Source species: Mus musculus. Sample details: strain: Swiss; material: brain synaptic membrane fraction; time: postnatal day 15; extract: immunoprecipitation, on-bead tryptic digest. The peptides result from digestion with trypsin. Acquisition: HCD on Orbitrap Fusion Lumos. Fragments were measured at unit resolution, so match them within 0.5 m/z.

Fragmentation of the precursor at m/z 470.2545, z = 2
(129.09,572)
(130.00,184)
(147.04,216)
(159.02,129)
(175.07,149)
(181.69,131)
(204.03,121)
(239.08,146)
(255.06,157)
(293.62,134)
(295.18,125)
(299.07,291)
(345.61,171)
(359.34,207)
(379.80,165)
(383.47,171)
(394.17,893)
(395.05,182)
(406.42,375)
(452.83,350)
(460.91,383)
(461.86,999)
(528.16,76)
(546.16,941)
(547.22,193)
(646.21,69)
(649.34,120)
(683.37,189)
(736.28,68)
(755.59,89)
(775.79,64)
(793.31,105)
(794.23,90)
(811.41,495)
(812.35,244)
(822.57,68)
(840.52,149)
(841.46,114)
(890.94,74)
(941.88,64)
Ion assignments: 147.04: y1 +K, 204.03: y2 +G, 546.16: y6, 683.37: y7 +H, 811.41: y9 +GA, 406.42: y9^2, 394.17: b4, 649.34: b7 +PGT, 793.31: b9 +SG, 129.09: y1-H2O, 528.16: y6-H2O, 239.08: b3-H2O, 460.91: prec-H2O^2, 395.05: b4+i, 547.22: y6+i, 812.35: y9+i
Peptide: KGAHPGTSGK
ID confidence: 99%
Mods: none; Mass error: +1.1 ppm; Matched intensity: 55%; Cleavages seen: 6 of 9; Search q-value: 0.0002; From protein: Treacle protein domain-containing protein (Tcof1, Q3TAB2); Position in protein: 131-140; Protein's organism: Mus musculus; Neutral mass: 938.494 Da